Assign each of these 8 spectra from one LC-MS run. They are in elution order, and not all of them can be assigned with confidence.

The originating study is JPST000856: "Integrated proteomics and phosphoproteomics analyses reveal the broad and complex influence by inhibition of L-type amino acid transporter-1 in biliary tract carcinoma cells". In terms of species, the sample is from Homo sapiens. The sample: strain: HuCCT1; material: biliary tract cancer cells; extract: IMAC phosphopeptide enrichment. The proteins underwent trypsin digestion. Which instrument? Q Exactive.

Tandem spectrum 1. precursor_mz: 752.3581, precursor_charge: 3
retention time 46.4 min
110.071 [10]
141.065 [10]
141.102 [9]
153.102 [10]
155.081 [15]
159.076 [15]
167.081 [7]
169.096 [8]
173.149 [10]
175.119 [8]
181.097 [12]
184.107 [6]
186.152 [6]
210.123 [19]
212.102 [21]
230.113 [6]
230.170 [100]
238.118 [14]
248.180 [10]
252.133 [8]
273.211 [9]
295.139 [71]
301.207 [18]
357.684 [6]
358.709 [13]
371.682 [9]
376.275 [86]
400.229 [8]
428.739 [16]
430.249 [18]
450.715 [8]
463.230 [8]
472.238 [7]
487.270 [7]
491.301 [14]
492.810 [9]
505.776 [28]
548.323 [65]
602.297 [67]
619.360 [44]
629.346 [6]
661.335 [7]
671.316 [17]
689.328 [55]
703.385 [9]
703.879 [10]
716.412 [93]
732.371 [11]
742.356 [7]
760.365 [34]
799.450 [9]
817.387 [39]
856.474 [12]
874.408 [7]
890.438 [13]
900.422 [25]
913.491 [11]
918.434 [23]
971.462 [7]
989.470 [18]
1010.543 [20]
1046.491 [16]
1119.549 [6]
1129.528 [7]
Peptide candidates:
  [+229.1629]-AEGDSAGTAGTPGGT[+79.9663]PAGDK[+229.1629], 99%
Bonds covered: 15 of 19
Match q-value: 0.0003
Precursor neutral mass: 2254.052 Da
Ions assigned: 376.275 y1 | 491.301 y2 | 548.323 y3 | 619.360 y4 | 716.412 y5 | 358.709 y5++ | 301.207 b1 | 430.249 b2 | 487.270 b3 | 602.297 b4 | 689.328 b5 | 760.365 b6 | 817.387 b7 | 918.434 b8 | 989.470 b9 | 1046.491 b10 | 799.450 y6-H3PO4 | 400.229 y6-H3PO4++ | 856.474 y7-H3PO4 | 428.739 y7-H3PO4++ | 913.491 y8-H3PO4 | 1010.543 y9-H3PO4 | 505.776 y9-H3PO4++ | 671.316 b5-H2O | 742.356 b6-H2O | 900.422 b8-H2O | 971.462 b9-H2O | 1129.528 b11-H2O | 273.211 a1 | 661.335 a5 | 732.371 a6 | 890.438 a8 | 141.065 internal SA-H2O | 141.102 internal PA-CO | 155.081 internal PG | 159.076 internal SA | 169.096 internal PA | 212.102 internal PGG | 230.113 internal AGT | 230.170 whole tag

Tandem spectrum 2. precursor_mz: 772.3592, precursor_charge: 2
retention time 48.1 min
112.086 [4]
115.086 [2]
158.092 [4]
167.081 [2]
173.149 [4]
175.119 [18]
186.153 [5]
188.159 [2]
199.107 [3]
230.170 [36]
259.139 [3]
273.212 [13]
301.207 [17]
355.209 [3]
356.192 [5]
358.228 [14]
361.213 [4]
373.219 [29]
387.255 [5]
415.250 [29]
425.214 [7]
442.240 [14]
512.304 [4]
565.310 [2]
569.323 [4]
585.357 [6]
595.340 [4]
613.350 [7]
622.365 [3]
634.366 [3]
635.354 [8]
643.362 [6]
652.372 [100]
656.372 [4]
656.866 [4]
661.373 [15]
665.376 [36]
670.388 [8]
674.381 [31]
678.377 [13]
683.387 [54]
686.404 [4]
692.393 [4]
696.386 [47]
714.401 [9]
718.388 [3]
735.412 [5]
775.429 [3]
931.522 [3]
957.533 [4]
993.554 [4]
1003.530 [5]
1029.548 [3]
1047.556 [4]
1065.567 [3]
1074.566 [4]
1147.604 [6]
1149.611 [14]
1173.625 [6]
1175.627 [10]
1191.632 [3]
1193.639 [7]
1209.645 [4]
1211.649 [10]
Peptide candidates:
  [+229.1629]-AGGPTT[+79.9663]PLS[+79.9663]PTR, 98%
Bonds covered: 7 of 11
Precursor neutral mass: 1542.704 Da
Ions assigned: 175.119 y1 | 373.219 y3 | 301.207 b1 | 358.228 b2 | 415.250 b3 | 512.304 b4 | 613.350 b5 | 158.092 y1-NH3 | 259.139 y2-NH3 | 355.209 y3-H2O | 356.192 y3-NH3 | 442.240 y4-H3PO4 | 652.372 y6-H3PO4 | 595.340 b5-H2O | 696.386 b6-H3PO4 | 273.212 a1 | 387.255 a3 | 585.357 a5 | 199.107 internal PT | 112.086 imm(R-NH3) | 230.170 whole tag

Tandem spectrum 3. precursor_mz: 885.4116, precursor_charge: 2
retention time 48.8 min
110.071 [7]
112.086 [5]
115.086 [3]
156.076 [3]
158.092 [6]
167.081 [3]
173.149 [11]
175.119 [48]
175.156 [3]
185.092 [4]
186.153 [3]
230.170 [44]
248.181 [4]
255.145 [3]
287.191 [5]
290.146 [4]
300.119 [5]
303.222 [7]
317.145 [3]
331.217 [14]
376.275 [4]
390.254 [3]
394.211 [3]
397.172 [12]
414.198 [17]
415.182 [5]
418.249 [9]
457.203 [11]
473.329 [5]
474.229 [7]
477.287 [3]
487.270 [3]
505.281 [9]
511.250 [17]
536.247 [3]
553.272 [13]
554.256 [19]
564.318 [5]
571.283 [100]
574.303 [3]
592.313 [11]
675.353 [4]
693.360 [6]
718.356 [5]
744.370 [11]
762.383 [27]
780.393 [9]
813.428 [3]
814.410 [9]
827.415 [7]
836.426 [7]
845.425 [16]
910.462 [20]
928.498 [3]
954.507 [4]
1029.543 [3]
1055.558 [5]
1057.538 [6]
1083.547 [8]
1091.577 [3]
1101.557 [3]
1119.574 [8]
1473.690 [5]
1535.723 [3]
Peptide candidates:
  [+229.1629]-TSSSTS[+79.9663]PLEPPSDR, 98%
Bonds covered: 10 of 13
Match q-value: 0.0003
Precursor neutral mass: 1768.809 Da
Ions assigned: 175.119 y1 | 290.146 y2 | 474.229 y4 | 571.283 y5 | 910.462 y8 | 331.217 b1 | 418.249 b2 | 505.281 b3 | 592.313 b4 | 693.360 b5 | 158.092 y1-NH3 | 457.203 y4-NH3 | 553.272 y5-H2O | 554.256 y5-NH3 | 487.270 b3-H2O | 574.303 b4-H2O | 675.353 b5-H2O | 762.383 b6-H3PO4 | 1101.557 b9-H3PO4 | 303.222 a1 | 390.254 a2 | 477.287 a3 | 564.318 a4 | 836.426 precursor-H3PO4++ | 167.081 internal PS-H2O | 185.092 internal PS | 300.119 internal PSD | 397.172 internal PPSD | 112.086 imm(R-NH3) | 230.170 whole tag

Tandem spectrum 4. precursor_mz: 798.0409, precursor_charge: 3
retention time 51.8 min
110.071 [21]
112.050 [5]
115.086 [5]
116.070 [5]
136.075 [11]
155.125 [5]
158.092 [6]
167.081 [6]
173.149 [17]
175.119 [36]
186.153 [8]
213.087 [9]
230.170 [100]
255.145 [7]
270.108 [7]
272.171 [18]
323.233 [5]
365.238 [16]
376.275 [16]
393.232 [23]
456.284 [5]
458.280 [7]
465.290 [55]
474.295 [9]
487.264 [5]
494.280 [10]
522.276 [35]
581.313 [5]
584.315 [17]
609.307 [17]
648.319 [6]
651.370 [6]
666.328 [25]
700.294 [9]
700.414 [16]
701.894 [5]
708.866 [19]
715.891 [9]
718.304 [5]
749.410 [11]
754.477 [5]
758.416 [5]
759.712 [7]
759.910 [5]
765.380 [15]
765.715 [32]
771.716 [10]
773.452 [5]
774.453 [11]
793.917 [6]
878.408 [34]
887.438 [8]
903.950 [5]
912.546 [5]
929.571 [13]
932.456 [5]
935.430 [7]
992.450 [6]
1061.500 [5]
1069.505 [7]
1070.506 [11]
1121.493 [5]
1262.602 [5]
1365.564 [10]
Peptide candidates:
  [+229.1629]-YESGPDGGEEDGTGS[+79.9663]LK[+229.1629]R, 50%
  [+229.1629]-YESGPDGGEEDGT[+79.9663]GSLK[+229.1629]R, 50%
The site of the modification is ambiguous.
Precursor neutral mass: 2391.101 Da
Ions assigned for the first candidate: 175.119 y1 | 323.233 y3++ | 393.232 b1 | 522.276 b2 | 609.307 b3 | 666.328 b4 | 878.408 b6 | 935.430 b7 | 992.450 b8 | 1121.493 b9 | 1365.564 b11 | 158.092 y1-NH3 | 929.571 y7-H3PO4 | 465.290 y7-H3PO4++ | 708.866 y12-H3PO4++ | 648.319 b4-H2O | 365.238 a1 | 494.280 a2 | 581.313 a3 | 765.380 precursor-H3PO4+++ | 213.087 internal PD | 270.108 internal GPD | 136.075 imm(Y) | 230.170 whole tag | 765.715 precursor-H3PO4+++ isotope

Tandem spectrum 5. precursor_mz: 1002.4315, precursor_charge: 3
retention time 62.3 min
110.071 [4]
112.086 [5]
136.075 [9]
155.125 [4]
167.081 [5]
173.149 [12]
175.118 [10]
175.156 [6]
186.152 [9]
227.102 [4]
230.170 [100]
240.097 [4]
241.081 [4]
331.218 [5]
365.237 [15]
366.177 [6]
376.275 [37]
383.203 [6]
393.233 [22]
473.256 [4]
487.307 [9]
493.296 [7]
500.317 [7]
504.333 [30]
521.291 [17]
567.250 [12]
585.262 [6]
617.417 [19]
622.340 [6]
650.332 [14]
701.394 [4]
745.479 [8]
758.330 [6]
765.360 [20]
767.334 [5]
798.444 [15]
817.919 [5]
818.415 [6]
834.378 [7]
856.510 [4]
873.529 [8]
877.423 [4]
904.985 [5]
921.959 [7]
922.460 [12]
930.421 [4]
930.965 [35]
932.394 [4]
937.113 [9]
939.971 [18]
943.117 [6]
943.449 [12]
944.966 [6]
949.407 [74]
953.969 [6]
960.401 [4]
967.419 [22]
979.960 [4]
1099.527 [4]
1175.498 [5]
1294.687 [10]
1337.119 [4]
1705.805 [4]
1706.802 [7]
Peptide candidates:
  [+229.1629]-YQEDS[+79.9663]DPERS[+79.9663]DYEEQQLQK[+229.1629], 90%
Bonds covered: 11 of 18
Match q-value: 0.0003
Precursor neutral mass: 3004.273 Da
Ions assigned: 376.275 y1 | 504.333 y2 | 617.417 y3 | 745.479 y4 | 873.529 y5 | 1294.687 y8 | 979.960 y13++ | 393.233 b1 | 521.291 b2 | 650.332 b3 | 765.360 b4 | 487.307 y2-NH3 | 856.510 y5-NH3 | 817.919 y11-H3PO4++ | 930.965 y13-H3PO4++ | 834.378 b5-H3PO4 | 949.407 b6-H3PO4 | 1175.498 b8-H3PO4 | 365.237 a1 | 493.296 a2 | 622.340 a3 | 227.102 internal PE | 383.203 internal PER | 112.086 imm(R-NH3) | 136.075 imm(Y) | 230.170 whole tag | 818.415 y11-H3PO4++ isotope

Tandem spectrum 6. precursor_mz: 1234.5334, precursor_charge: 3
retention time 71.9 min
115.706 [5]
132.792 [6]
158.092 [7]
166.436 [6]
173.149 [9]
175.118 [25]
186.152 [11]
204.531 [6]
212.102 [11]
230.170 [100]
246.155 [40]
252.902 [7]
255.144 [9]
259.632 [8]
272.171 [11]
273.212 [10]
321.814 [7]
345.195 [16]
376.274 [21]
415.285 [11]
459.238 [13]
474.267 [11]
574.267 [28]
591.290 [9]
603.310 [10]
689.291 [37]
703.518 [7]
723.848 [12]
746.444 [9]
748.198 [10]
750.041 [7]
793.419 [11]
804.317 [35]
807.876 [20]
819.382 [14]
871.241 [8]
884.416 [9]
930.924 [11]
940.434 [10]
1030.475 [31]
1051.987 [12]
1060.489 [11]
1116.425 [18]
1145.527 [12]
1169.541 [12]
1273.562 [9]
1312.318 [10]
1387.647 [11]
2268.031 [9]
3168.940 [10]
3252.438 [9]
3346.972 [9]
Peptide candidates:
  [+229.1629]-DNDDDQS[+79.9663]DK[+229.1629]GTYT[+79.9663]IELENPNSEEVEAR, 30%
  [+229.1629]-DNDDDQS[+79.9663]DK[+229.1629]GT[+79.9663]YTIELENPNSEEVEAR, 30%
  [+229.1629]-DNDDDQS[+79.9663]DK[+229.1629]GTY[+79.9663]TIELENPNSEEVEAR, 25%
  [+229.1629]-DNDDDQSDK[+229.1629]GT[+79.9663]Y[+79.9663]TIELENPNSEEVEAR, 5%
The site of the modification is ambiguous.
Precursor neutral mass: 3700.578 Da
Ions assigned for the first candidate: 175.118 y1 | 246.155 y2 | 474.267 y4 | 603.310 y5 | 819.382 y7 | 1030.475 y9 | 1273.562 y11 | 345.195 b1 | 459.238 b2 | 574.267 b3 | 689.291 b4 | 804.317 b5 | 158.092 y1-NH3 | 1116.425 b8-H3PO4 | 230.170 whole tag

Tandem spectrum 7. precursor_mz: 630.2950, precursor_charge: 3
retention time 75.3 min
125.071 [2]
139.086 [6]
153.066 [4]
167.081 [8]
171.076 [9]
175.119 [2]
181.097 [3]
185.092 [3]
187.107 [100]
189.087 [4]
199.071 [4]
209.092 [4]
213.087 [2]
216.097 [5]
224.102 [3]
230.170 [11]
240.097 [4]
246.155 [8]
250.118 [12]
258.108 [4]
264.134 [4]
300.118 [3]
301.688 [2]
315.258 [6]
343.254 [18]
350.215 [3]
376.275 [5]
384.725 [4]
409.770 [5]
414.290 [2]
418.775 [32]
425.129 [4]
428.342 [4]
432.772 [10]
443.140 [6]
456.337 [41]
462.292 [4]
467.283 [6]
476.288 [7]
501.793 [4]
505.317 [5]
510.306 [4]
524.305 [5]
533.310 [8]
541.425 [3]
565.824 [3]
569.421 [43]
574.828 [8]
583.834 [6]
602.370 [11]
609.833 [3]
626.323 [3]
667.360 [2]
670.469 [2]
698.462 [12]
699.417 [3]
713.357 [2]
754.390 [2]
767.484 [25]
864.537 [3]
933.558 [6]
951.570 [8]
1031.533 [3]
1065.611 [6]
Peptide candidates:
  [+229.1629]-ALS[+79.9663]SDS[+79.9663]ILSPAPDAR, 25%
  [+229.1629]-ALSS[+79.9663]DS[+79.9663]ILSPAPDAR, 25%
  [+229.1629]-ALSSDS[+79.9663]ILS[+79.9663]PAPDAR, 15%
  [+229.1629]-ALS[+79.9663]S[+79.9663]DSILSPAPDAR, 10%
  anything else, 25%
The site of the modification is ambiguous.
Precursor neutral mass: 1887.863 Da
Ions assigned for the first candidate: 175.119 y1 | 246.155 y2 | 181.097 y3++ | 626.323 y6 | 713.357 y7 | 414.290 b2 | 230.170 whole tag

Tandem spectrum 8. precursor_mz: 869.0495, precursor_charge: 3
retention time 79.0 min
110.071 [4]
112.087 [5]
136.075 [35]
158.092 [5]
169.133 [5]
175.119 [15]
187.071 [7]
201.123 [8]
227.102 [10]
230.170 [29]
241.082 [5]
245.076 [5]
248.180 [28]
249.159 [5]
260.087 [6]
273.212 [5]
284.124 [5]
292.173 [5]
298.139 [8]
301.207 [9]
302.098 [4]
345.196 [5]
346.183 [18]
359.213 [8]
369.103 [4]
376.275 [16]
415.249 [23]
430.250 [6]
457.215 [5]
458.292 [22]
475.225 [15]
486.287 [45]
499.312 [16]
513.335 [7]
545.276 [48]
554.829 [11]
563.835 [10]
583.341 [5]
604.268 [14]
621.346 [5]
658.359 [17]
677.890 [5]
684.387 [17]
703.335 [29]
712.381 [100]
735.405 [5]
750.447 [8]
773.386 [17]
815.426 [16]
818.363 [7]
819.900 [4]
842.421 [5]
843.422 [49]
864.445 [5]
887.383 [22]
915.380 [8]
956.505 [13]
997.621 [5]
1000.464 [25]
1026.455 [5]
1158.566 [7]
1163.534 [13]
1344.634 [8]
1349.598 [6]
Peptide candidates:
  [+229.1629]-ANAPEMLSDGEYIS[+79.9663]DVEEGNR, 99%
Bonds covered: 15 of 20
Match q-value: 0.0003
Precursor neutral mass: 2604.127 Da
Ions assigned: 175.119 y1 | 346.183 y3 | 475.225 y4 | 604.268 y5 | 703.335 y6 | 818.363 y7 | 301.207 b1 | 415.249 b2 | 486.287 b3 | 583.341 b4 | 712.381 b5 | 843.422 b6 | 956.505 b7 | 1158.566 b9 | 1344.634 b11 | 158.092 y1-NH3 | 457.215 y4-H2O | 887.383 y8-H3PO4 | 1000.464 y9-H3PO4 | 1163.534 y10-H3PO4 | 1349.598 y12-H3PO4 | 273.212 a1 | 458.292 a3 | 684.387 a5 | 815.426 a6 | 187.071 internal GE | 201.123 internal LS | 227.102 internal PE | 260.087 internal SDG | 298.139 internal APE | 302.098 internal DGE | 112.087 imm(R-NH3) | 136.075 imm(Y) | 230.170 whole tag